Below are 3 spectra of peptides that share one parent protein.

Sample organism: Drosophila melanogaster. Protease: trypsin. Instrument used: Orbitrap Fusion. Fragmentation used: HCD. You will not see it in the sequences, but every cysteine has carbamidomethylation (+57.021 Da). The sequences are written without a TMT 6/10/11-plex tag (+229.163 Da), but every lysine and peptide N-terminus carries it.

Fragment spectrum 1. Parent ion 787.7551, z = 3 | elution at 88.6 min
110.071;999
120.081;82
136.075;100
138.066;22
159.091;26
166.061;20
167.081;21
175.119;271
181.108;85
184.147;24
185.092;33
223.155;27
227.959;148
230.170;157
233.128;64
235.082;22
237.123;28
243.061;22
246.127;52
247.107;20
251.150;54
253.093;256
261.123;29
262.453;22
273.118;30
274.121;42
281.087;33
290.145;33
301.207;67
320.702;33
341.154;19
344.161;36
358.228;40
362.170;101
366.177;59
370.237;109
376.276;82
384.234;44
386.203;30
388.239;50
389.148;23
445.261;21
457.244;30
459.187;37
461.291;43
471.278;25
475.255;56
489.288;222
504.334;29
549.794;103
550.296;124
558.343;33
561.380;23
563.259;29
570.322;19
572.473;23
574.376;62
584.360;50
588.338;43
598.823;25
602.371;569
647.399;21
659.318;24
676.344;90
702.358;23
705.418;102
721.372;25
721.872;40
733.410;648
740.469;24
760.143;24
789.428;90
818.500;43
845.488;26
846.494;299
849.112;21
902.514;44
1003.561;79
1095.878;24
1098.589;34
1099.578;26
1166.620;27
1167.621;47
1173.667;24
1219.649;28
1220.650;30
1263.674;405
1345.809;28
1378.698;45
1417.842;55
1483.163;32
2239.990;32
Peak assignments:
  110.071 Imm-H
  136.075 Imm-Y
  175.119 y1
  223.155 int LH-CO
  230.170 whole tag
  233.128 int PY-CO
  246.127 int IC-CO
  251.150 int LH
  253.093 int HD
  261.123 int PY
  273.118 y2-NH3
  274.121 int IC
  290.145 y2
  301.207 b1
  344.161 int PYT-H2O
  362.170 int PYT
  366.177 int LHD
  386.203 y3-NH3
  388.239 b2
  389.148 int CLD
  461.291 a3
  471.278 b3-H2O
  475.255 int PYTL
  489.288 b3
  549.794 b8^2
  550.296 b8^2 13C
  563.259 y4
  574.376 a4
  584.360 b4-H2O
  588.338 int PYTLI
  602.371 b4
  659.318 y5-NH3
  676.344 y5
  705.418 a5
  721.372 b11-H2O^2
  721.872 b11-H2O^2 13C
  733.410 b5
  789.428 y6
  818.500 a6
  846.494 b6
  902.514 y7
  1003.561 y8
  1098.589 b8
  1166.620 y9
  1263.674 y10
  1378.698 y11
Match: ASTLMLHDPYTLIICLDR
ID confidence: 0.99
Could also be: none

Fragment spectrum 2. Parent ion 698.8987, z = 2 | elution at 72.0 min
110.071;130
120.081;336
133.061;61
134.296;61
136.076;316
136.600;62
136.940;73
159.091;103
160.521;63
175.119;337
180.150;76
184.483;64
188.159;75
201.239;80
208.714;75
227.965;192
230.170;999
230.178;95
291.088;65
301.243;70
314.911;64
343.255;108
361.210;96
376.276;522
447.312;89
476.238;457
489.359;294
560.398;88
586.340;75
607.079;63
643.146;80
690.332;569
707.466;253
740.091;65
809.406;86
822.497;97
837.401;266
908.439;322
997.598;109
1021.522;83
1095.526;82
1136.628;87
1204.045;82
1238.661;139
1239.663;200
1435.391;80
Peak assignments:
  120.081 Imm-F
  230.170 whole tag
  361.210 b1
  376.276 y1
  476.238 b2
  489.359 y2
  560.398 y3
  690.332 b4
  707.466 y4
  809.406 a5
  822.497 y5
  837.401 b5
  908.439 b6
  1021.522 b7
Match: MDVDFAIK
ID confidence: 0.99
Could also be: none

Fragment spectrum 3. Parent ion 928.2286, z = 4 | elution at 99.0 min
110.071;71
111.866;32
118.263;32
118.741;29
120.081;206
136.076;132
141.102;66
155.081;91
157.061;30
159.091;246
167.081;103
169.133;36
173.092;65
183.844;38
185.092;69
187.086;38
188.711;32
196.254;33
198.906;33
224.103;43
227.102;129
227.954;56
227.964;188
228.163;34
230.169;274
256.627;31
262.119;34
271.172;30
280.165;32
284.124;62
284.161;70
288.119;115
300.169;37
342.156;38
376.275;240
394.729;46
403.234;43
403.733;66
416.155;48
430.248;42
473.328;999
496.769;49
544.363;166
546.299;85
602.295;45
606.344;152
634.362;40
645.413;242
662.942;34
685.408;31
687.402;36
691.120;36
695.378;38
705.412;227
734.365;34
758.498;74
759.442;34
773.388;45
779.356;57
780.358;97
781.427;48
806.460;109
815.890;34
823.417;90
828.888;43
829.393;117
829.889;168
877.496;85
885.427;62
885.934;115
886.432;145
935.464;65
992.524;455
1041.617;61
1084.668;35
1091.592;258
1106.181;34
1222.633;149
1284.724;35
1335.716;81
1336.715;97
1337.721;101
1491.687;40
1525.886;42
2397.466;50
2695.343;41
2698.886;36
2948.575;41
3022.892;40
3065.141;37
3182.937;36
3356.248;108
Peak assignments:
  120.081 Imm-F
  155.081 int GP
  159.091 Imm-W
  167.081 int PS-H2O
  173.092 int TA
  185.092 int PS
  227.102 int EP
  230.169 whole tag
  262.119 int FN
  284.124 int GPE
  284.161 int PSV
  288.119 int TAD
  300.169 int LW
  376.275 y1
  416.155 int WND
  473.328 y2
  544.363 y3
  602.295 int PSVFNG
  606.344 b3
  645.413 y4
  687.402 b4-H2O
  705.412 b4
  758.498 y5
  806.460 b5
  877.496 b6
  992.524 b7
  1041.617 y8
  1091.592 b8
  1222.633 b9
  1284.724 y10-H2O
  1335.716 b10
  1336.715 b10 13C
  1337.721 b10 13C2
Match: FQTVTADVMLWNDMNEPSVFNGPEITAPK
ID confidence: 0.90
Could also be: none

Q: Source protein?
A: Glucosidase II subunit alpha (GCS2alpha, Q7KMM4).

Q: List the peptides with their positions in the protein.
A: FQTVTADVMLWNDMNEPSVFNGPEITAPK (508-536), ASTLMLHDPYTLIICLDR (801-818), MDVDFAIK (913-920).

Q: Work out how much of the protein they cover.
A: Sequence coverage is 6% (55 of 924 residues).